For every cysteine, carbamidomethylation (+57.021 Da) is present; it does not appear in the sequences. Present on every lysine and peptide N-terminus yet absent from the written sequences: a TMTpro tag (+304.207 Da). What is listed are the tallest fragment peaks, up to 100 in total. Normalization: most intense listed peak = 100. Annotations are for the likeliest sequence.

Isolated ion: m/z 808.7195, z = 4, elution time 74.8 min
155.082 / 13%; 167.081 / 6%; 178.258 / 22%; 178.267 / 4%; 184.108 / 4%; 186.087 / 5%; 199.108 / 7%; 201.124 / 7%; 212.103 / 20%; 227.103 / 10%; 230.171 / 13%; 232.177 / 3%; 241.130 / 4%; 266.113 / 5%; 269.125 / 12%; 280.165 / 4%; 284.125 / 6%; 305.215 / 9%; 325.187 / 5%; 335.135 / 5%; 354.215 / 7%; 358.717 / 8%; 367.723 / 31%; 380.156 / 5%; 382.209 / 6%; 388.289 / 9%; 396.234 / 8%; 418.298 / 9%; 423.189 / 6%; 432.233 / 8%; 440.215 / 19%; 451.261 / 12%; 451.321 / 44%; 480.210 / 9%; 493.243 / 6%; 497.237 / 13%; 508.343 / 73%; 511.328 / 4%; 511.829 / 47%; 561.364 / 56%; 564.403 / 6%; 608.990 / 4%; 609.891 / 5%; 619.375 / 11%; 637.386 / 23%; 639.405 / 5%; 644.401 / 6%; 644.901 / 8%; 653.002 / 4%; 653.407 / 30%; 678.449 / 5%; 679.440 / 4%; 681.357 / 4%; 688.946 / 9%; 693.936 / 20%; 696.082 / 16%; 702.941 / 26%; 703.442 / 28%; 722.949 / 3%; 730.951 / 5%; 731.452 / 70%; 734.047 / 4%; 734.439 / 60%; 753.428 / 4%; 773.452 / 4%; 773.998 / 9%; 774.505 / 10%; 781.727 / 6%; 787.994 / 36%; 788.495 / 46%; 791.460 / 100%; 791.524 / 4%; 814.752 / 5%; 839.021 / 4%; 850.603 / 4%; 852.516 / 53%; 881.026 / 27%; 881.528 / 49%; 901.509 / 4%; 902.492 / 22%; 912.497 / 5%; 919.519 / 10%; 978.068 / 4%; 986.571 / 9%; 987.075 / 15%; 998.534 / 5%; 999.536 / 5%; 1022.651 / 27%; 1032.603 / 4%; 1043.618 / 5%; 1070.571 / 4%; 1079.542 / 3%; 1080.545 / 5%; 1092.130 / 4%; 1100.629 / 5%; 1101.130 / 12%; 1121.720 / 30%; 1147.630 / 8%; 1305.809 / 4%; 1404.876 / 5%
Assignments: y1 +K = 451.321, y2 +G = 508.343, y3 +E = 637.386, y4 +P = 734.439, y4^2 = 367.723, y5 +G = 791.460, y5^2 = 396.234, y6 +Q = 919.519, y7 +L = 1032.603, y8 +D = 1147.630, b1 +I = 418.298, b2 +K = 850.603, b4 +GD = 1022.651, b4^2 = 511.829, b5 +V = 1121.720, b5^2 = 561.364, b6^2 +P = 609.891, b7 +S = 1305.809, b7^2 = 653.407, b8 +V = 1404.876, b8^2 = 702.941, b9^2 +G = 731.452, b10^2 +L = 787.994, b11^2 +E = 852.516, b12^2 +G = 881.026, b14^2 +PN = 986.571, b16^2 +ID = 1100.629, y3-H2O = 619.375, y4-H2O^2 = 358.717, y5-H2O = 773.452, y6-H2O = 901.509, y6-NH3 = 902.492, y6-H2O^2 = 451.261, y17-H2O^2 = 998.534, b7-H2O^2 = 644.401, b8-H2O^2 = 693.936, b14-NH3^2 = 978.068, int GP = 155.082, int PN-CO = 184.108, int QG = 186.087, int PE-CO = 199.108, int PN = 212.103, int PE = 227.103, int EGP-H2O = 266.113, int GPN = 269.125, int EGP = 284.125, int PNI = 325.187, int GPNI = 382.209, int PNID = 440.215, int PNIDLQ = 681.357, whole tag = 305.215, b7-H2O^2+i = 644.901, b8^2+i = 703.442, b10^2+i = 788.495, b12^2+i = 881.528, b14^2+i = 987.075, b16^2+i = 1101.130
Best candidate: IKGDVPSVGLEGPNIDLQGPEGK
Estimated probability: 99%
Alternative assignments: none found
Modifications: only the fixed ones
Formula: C125[13C]21H242N30[15N]6O44
Error: +4.8 ppm
Explained intensity: 81%
Bond coverage: 20 of 22
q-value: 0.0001
Protein: AHNAK nucleoprotein (Ahnak, E9Q616)
Residues: 4988-5010
Measured neutral mass: 3230.849 Da
Order not shown by the fragments: G3-D4, P13-N14

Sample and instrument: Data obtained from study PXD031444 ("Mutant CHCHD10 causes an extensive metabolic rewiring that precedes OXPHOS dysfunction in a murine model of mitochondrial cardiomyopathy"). Organism: Mus musculus. Experimental condition: material: heart. Digest: trypsin. Which instrument and fragmentation? Orbitrap Fusion Lumos and HCD.